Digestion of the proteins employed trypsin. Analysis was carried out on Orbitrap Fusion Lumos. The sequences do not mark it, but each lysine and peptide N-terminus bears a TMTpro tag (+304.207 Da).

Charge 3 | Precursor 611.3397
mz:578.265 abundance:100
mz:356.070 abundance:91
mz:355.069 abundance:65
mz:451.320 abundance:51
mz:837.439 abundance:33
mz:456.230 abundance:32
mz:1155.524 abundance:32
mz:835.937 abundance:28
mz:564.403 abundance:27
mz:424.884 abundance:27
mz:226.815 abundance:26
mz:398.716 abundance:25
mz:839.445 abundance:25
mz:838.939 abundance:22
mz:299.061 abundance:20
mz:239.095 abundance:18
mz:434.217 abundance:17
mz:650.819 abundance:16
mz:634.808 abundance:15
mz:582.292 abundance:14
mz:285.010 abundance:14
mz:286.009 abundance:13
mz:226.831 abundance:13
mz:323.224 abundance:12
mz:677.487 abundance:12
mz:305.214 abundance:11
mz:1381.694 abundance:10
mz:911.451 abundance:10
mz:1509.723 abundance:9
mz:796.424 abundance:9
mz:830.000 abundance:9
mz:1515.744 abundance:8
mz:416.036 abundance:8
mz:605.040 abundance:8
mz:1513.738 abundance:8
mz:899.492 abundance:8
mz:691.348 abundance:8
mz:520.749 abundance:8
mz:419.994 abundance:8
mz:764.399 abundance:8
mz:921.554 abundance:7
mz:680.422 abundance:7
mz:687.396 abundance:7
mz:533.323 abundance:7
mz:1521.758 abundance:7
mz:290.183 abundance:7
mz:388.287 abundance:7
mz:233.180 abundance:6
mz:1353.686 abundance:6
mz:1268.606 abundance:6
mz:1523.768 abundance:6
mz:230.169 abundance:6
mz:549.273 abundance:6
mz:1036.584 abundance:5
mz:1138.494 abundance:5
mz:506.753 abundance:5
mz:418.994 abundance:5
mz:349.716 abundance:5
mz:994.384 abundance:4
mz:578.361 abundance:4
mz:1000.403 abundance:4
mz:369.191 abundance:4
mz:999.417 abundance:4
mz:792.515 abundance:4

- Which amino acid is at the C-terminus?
  K, lysine.

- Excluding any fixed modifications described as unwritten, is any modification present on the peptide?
  No, there is none to report.

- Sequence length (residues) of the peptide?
  Residue count: 10.

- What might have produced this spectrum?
  RGYDDEDILK
Confidence in the match: 0.99
Not ruled out: nothing close

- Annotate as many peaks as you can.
  intact tag (305.214) | b4²⁺ (398.716) | y1 (451.320) | b5²⁺ (456.230) | b6²⁺ (520.749) | y2 (564.403) | b7²⁺ (578.265) | b8²⁺ (634.808) | y3 (677.487) | b9²⁺ (691.348) | y4 (792.515) | b4 (796.424) | b5 (911.451) | y5 (921.554) | y6 (1036.584) | b7-NH3 (1138.494) | b7 (1155.524) | b8 (1268.606) | y9-H2O (1353.686) | b9 (1381.694)

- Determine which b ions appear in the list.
  b4, b5, b6, b7, b8 and b9.

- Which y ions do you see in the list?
  y1, y2, y3, y4, y5 and y6.

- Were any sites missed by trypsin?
  1 missed, following R1.